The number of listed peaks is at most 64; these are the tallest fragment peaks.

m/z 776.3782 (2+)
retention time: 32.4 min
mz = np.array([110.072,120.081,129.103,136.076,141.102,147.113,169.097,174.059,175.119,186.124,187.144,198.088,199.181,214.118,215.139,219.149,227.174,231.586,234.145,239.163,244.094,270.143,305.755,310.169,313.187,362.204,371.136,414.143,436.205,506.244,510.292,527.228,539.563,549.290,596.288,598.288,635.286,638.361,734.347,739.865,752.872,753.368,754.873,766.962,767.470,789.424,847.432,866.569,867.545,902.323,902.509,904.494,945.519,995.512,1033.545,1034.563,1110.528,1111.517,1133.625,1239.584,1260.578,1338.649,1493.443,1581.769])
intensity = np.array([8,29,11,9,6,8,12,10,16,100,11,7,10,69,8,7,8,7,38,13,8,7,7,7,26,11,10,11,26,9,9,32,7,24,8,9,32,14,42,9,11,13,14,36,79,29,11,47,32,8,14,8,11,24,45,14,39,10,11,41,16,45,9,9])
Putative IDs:
* NVVEDEIDQYLSK (prob. 99%)
Modified residues: none | Formula: C67H106N16O26 | Mass error: -2.9 ppm | Species: Homo sapiens | Neutral mass: 1550.742 Da
Explained peaks: y1 at 147.113 | y2 at 234.145 | y4 at 510.292 | y5 at 638.361 | y6 at 753.368 | y8 at 995.512 | y9 at 1110.528 | y10 at 1239.584 | y11 at 1338.649 | b2 at 214.118 | b3 at 313.187 | y1-H2O at 129.103 | a2 at 186.124 | imm. Y at 136.076

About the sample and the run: The origin of the sample is Homo sapiens. Sample conditions: run type: fraction series; strain: Hep3B; material: cells; health: hepatocellular carcinoma; method: Q Exactive, data-dependent LC-MS/MS; fraction: fraction 22. The technique used to fragment the peptides was HCD.